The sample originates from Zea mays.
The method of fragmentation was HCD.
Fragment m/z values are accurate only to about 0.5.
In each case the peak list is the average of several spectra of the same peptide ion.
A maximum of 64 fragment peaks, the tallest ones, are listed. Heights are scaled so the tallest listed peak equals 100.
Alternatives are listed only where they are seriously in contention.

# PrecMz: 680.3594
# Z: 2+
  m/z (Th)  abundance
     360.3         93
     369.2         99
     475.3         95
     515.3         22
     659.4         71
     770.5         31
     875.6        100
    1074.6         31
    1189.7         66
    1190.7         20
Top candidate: AVDTVSQAIDVGGK, probability 90%
Source protein: Calcium sensing receptor, chloroplastic (B6TVL4)
Location: 73-86
Taxon: Zea mays
Annotated peaks:
  360.3 y4
  369.2 b4-H2O
  475.3 y5
  659.4 y7
  1074.6 y11
  1189.7 y12
  1190.7 y12 iso1